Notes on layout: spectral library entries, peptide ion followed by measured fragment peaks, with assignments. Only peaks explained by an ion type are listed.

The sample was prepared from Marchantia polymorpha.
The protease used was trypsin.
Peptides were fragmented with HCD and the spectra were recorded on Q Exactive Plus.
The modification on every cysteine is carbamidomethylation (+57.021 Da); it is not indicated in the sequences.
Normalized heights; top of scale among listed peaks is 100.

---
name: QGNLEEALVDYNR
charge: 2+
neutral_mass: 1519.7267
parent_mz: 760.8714
data:
  101.072: 15  # a1
  136.076: 4  # imm Y
  158.092: 8  # a2
  168.077: 16  # b2-H2O
  169.061: 14  # b2-NH3
  172.071: 6  # int(GN)
  175.119: 22  # y1
  186.087: 32  # b2
  200.139: 10  # int(NL-CO)
  228.134: 8  # int(NL)
  243.135: 10  # int(LE)
  259.092: 7  # int(EE)
  272.135: 8  # a3
  282.119: 13  # b3-H2O
  283.103: 91  # b3-NH3
  285.156: 6  # int(GNL)
  289.161: 10  # y2
  300.130: 47  # b3
  330.129: 10  # int(EEA)
  385.219: 10  # a4
  395.203: 10  # b4-H2O
  396.187: 38  # b4-NH3
  413.214: 9  # b4
  435.199: 5  # y3-NH3
  452.224: 69  # y3
  524.247: 14  # b5-H2O
  525.230: 24  # b5-NH3
  542.254: 4  # b5
  567.252: 60  # y4
  653.289: 7  # b6-H2O
  654.274: 16  # b6-NH3
  666.319: 62  # y5
  725.315: 12  # b7-NH3
  742.337: 4  # b7
  751.865: 97  # parent-H2O^2
  779.404: 59  # y6
  838.399: 5  # b8-NH3
  850.440: 76  # y7
  979.482: 100  # y8
  1051.499: 6  # b10-H2O
  1090.518: 13  # y9-H2O
  1091.503: 7  # y9-NH3
  1108.527: 77  # y9
  1221.612: 24  # y10
  1335.654: 13  # y11
How sure: almost certain

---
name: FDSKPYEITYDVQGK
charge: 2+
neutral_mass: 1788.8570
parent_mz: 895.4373
data:
  120.080: 7  # imm F
  129.102: 88  # y1-H2O
  130.086: 3  # y1-NH3
  136.076: 3  # imm Y
  147.113: 7  # y1
  186.124: 3  # y2-H2O
  198.123: 18  # int(SK-H2O)
  204.134: 20  # y2
  216.134: 63  # int(SK)
  233.129: 2  # int(PY-CO)
  235.108: 2  # a2
  261.124: 3  # int(PY)
  263.102: 16  # b2
  313.150: 7  # int(DSK-H2O)
  314.181: 5  # y3-H2O
  315.165: 9  # y3-NH3
  331.161: 6  # int(DSK)
  332.192: 11  # y3
  350.133: 11  # b3
  380.145: 2  # int(TYD)
  390.165: 7  # int(PYE)
  431.261: 14  # y4
  460.218: 10  # b4-H2O
  478.230: 6  # b4
  503.249: 7  # int(PYEI)
  546.288: 9  # y5
  604.296: 3  # int(PYEIT)
  656.824: 12  # y11^2
  709.351: 10  # y6
  720.872: 10  # y12^2
  738.350: 2  # b6
  764.387: 20  # y13^2
  767.356: 4  # int(PYEITY)
  810.397: 18  # y7
  821.906: 3  # y14^2
  867.390: 5  # b7
  886.438: 8  # parent-H2O^2
  886.929: 5  # parent-NH3^2
  923.480: 11  # y8
  980.468: 7  # b8
  1052.528: 6  # y9
  1081.511: 2  # b9
  1215.583: 8  # y10
  1294.619: 4  # y11-H2O
  1312.640: 100  # y11
  1359.609: 8  # b11
  1458.674: 4  # b12
How sure: almost certain

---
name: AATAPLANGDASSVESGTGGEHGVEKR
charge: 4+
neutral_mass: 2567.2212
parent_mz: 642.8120
data:
  102.055: 11  # imm E
  110.071: 8  # imm H
  115.087: 25  # a2
  143.081: 26  # b2
  169.097: 8  # int(AP)
  173.092: 16  # int(AT)
  175.119: 36  # y1
  183.149: 24  # int(PL-CO)
  201.123: 31  # int(VE-CO)
  211.144: 13  # int(PL)
  226.118: 51  # b3-H2O
  229.118: 65  # int(VE)
  244.129: 26  # b3
  282.181: 12  # int(APL)
  297.155: 35  # b4-H2O
  303.213: 28  # y2
  315.166: 15  # b4
  363.204: 9  # y6^2
  484.748: 20  # y9^2
  535.270: 23  # y10^2
  563.782: 38  # y11^2
  568.270: 15  # int(PLANGD)
  578.333: 9  # b7-H2O
  588.341: 10  # y5
  598.292: 7  # y12-H2O^2
  607.298: 100  # y12^2
  662.815: 30  # y13-H2O^2
  671.819: 89  # y13^2
  721.357: 37  # y14^2
  725.401: 15  # y6
  752.028: 26  # y23^3
  764.867: 34  # y15^2
  808.385: 40  # y16^2
  843.897: 16  # y17^2
  929.926: 17  # y19^2
  968.485: 11  # y9
  986.947: 9  # y20^2
  1013.968: 10  # y21-NH3^2
  1022.471: 23  # y21^2
  1109.509: 11  # b13-H2O
  1213.578: 14  # y12
How sure: almost certain

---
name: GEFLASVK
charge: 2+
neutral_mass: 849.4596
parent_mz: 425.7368
data:
  102.055: 17  # imm E
  120.081: 100  # imm F
  129.102: 18  # y1-H2O
  130.086: 15  # y1-NH3
  147.113: 41  # y1
  157.133: 4  # int(LA-CO)
  159.076: 78  # a2
  185.128: 4  # int(LA)
  187.071: 47  # b2
  233.164: 21  # int(FL-CO)
  246.181: 13  # y2
  254.149: 4  # int(LAS-H2O)
  261.159: 14  # int(FL)
  272.159: 4  # int(LAS)
  332.195: 5  # int(FLA)
  332.704: 4  # y6^2
  333.212: 22  # y3
  334.140: 9  # b3
  386.240: 9  # y4-H2O
  404.249: 53  # y4
  419.231: 4  # int(FLAS)
  517.333: 39  # y5
  664.402: 61  # y6
How sure: almost certain

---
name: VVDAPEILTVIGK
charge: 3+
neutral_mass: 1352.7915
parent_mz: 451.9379
data:
  102.055: 18  # imm E
  129.102: 27  # y1-H2O
  130.086: 6  # y1-NH3
  147.112: 20  # y1
  171.148: 72  # a2
  173.128: 18  # int(TV-CO)
  185.164: 7  # int(VI-CO)
  186.123: 12  # y2-H2O
  187.143: 6  # int(LT-CO)
  197.128: 8  # int(LT-H2O)
  199.107: 16  # int(PE-CO)
  199.143: 30  # b2
  199.179: 16  # int(IL-CO)
  201.122: 35  # int(TV)
  204.133: 78  # y2
  213.159: 7  # int(VI)
  215.101: 7  # int(VD)
  215.138: 14  # int(LT)
  227.101: 61  # int(PE)
  227.174: 14  # int(IL)
  284.121: 6  # int(DAP)
  286.137: 8  # int(VDA)
  296.195: 26  # int(LTV-H2O)
  298.138: 9  # int(APE)
  314.169: 38  # b3
  314.205: 9  # int(LTV)
  317.217: 79  # y3
  340.186: 27  # int(PEI)
  357.211: 10  # a4
  385.207: 45  # b4
  413.164: 16  # int(DAPE)
  416.286: 33  # y4
  427.287: 9  # int(ILTV)
  476.296: 29  # y9-H2O^2
  482.256: 7  # b5
  485.300: 26  # y9^2
  517.333: 100  # y5
  611.300: 27  # b6
  612.402: 8  # y6-H2O
  630.415: 57  # y6
  724.383: 10  # b7
  725.488: 7  # y7-H2O
  743.503: 21  # y7
  872.536: 8  # y8
How sure: almost certain

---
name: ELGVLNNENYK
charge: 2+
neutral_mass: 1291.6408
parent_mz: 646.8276
data:
  129.102: 43  # y1-H2O
  130.087: 9  # y1-NH3
  136.075: 100  # imm Y
  147.113: 17  # y1
  215.139: 41  # a2
  225.123: 17  # b2-H2O
  243.133: 19  # b2
  300.155: 17  # b3
  381.213: 12  # b4-H2O
  667.302: 11  # y5
  781.346: 26  # y6
  877.400: 7  # y7-NH3
  894.427: 41  # y7
  1050.521: 25  # y9
How sure: almost certain